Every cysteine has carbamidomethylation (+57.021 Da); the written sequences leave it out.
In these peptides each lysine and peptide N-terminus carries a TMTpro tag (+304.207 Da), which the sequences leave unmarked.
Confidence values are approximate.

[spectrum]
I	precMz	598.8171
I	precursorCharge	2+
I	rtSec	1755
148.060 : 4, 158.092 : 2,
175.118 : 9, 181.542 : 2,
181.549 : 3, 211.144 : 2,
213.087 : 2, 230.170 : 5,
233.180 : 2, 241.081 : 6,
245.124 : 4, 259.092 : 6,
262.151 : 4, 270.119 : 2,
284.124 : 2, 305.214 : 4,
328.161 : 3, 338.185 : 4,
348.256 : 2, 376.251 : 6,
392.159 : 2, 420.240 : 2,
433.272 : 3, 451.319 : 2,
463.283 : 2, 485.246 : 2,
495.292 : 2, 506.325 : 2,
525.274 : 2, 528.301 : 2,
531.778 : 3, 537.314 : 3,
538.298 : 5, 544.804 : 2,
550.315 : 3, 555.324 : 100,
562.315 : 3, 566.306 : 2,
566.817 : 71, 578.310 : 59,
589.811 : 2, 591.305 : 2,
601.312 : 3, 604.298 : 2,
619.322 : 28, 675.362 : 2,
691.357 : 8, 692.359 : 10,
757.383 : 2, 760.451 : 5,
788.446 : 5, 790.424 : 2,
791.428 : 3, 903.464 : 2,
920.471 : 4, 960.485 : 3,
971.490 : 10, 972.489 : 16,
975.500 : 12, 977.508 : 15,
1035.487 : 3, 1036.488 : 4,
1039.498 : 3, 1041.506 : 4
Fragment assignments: 175.118 is y1 | 262.151 is y2 | 619.322 is y5 | 376.251 is b1 | 463.283 is b2 | 578.310 is b3 | 675.362 is b4 | 788.446 is b5 | 158.092 is y1-NH3 | 245.124 is y2-NH3 | 392.159 is y3-NH3 | 555.324 is y5-CH4SO | 601.312 is y5-H2O | 757.383 is y7-CH4SO | 348.256 is a1 | 550.315 is a3 | 760.451 is a5 | 566.817 is prec-CH4SO++ | 589.811 is prec-H2O++ | 305.214 is whole tag
Call: ASDPLM(ox)SR
Reliability: 99%
Mods: oxidation on M6
Cleavages seen: 7 of 7
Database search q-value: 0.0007
Source protein: Rap guanine nucleotide exchange factor 2 (Rapgef2, Q8CHG7)
Protein positions: 97-104
Species: Mus musculus
Stretches of unproven order: none

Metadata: Biological source: Mus musculus. Protease: trypsin. Tandem mass spectra were obtained on Orbitrap Eclipse by means of HCD fragmentation.